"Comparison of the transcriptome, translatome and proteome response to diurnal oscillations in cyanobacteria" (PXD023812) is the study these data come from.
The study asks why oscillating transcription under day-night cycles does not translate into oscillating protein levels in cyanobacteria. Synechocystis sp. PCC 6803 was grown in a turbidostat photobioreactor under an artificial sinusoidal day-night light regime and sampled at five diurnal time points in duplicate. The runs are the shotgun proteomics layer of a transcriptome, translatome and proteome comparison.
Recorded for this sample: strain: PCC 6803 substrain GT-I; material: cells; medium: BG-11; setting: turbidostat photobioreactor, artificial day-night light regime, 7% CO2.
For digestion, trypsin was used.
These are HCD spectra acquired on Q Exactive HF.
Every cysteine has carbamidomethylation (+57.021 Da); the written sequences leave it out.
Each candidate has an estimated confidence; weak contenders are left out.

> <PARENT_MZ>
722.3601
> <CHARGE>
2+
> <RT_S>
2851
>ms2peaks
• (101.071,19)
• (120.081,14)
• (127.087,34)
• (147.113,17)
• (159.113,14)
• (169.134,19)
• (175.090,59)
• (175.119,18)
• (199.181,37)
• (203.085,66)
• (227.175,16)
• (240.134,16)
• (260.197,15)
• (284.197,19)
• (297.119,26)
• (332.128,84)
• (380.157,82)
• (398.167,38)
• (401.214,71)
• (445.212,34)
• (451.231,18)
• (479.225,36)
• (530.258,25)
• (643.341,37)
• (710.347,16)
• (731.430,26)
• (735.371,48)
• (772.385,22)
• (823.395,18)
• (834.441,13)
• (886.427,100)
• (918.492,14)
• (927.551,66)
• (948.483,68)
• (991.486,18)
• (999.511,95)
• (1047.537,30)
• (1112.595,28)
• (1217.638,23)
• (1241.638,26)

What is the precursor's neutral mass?
1442.706 Da, calculated as (m/z − 1.00728) × 2.

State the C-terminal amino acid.
R, arginine.

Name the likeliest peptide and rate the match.
#1 AMEIINELEPER: very strong

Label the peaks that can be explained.
a(2): 175.09
y(1): 175.12
b(2): 203.09
b(3): 332.13
y(3): 401.21
b(4): 445.21
y(4): 530.26
y(5): 643.34
y(6): 772.39
y(7): 886.43
y(8): 999.51
y(9): 1112.60
y(10): 1241.64
Probably mixed in: LIGIEAAGESIVSGK/2 at m/z 722.41, with y(1) 147.11, b(2) 227.18, b(3) 284.20, y(10) 918.49, y(11) 1047.54, y(13) 1217.64